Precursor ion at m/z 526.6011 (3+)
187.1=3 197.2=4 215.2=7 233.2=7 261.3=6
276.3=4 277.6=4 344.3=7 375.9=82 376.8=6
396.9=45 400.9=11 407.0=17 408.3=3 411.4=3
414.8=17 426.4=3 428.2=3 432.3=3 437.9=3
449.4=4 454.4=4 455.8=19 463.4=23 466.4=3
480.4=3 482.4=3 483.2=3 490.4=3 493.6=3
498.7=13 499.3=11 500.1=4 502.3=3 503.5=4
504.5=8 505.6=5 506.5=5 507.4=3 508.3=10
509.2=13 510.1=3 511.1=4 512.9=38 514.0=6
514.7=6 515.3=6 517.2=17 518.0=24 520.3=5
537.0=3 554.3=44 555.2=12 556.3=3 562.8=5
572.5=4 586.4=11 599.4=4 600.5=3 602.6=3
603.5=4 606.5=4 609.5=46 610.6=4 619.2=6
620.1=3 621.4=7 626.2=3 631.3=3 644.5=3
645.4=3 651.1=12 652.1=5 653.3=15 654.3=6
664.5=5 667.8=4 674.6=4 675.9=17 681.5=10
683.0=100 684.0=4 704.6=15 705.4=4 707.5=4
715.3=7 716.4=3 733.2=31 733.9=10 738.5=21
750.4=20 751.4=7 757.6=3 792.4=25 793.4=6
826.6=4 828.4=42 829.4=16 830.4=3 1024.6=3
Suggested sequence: IGWRDEAPVFMTR (confidence 99%)
Calculated monoisotopic mass: 1576.7820 Da
Precursor error: -0.4 ppm
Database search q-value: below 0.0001
Source protein: Uncharacterized protein (A0A8W8J9E9)
Protein positions: 65-77
Species: Magallana gigas
Observed mass: 1576.781 Da
Residues whose order the peaks leave open: W3-A7, M11-R13
Labelled peaks: 375.9 -> y6(2+); 407.0 -> y3; 414.8 -> b7(2+); 463.4 -> b8(2+); 512.9 -> b9(2+); 554.3 -> y4; 555.2 -> y4 iso1; 586.4 -> b10(2+); 653.3 -> y5; 654.3 -> y5 iso1; 704.6 -> y11(2+); 733.2 -> y12(2+); 750.4 -> y6; 751.4 -> y6 iso1; 828.4 -> b7; 829.4 -> b7 iso1; 1024.6 -> b9

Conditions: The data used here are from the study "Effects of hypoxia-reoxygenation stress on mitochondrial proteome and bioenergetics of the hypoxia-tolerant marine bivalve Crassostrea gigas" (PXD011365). The sample was taken from Magallana gigas. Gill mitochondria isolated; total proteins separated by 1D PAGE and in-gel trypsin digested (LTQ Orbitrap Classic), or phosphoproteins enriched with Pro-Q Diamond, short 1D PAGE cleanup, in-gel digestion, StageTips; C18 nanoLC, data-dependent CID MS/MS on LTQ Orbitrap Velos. The sample: material: gill mitochondria; extract: phosphoprotein-enriched mitochondrial proteins. Protease for the digest: trypsin. MS2 resolution: low (0.5 m/z tolerance).